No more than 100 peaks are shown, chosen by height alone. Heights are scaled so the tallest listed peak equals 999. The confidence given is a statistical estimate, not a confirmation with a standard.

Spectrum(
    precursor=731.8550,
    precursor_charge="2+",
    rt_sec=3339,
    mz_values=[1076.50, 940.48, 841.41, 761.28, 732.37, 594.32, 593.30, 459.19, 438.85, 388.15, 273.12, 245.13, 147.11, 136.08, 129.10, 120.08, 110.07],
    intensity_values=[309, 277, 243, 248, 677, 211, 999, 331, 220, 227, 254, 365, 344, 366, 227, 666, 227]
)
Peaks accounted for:
147.11	y1
593.30	y4
841.41	y6
940.48	y7
273.12	b3
129.10	y1-H2O
245.13	a3
120.08	F immonium
136.08	Y immonium
Likeliest peptide: GTNYSVFTPWYK
Confidence: 90%
Other contenders: n/a
Chemical formula: C71H95N15O19
Calculated mass: 1461.6929 Da
Error: +1.8 ppm
Share of listed intensity explained: 60%
Bonds covered: 5 of 11
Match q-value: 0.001
From protein: Deoxyribodipyrimidine photo-lyase, mitochondrial (PHR1, P05066)
Location: 237-248
Measured neutral mass: 1461.695 Da

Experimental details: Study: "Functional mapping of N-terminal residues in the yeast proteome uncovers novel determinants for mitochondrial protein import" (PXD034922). The sample analysed here came from Saccharomyces cerevisiae. Sample details: strain: BY4741; material: cells; genotype: ARD1-protein A tagged; treatment: bait Ard1p (NatA); extract: IgG affinity purification of translating ribosomes (sel-TRAP). The proteins were cleaved with trypsin. Precursors were fragmented using HCD; instrument: Q Exactive.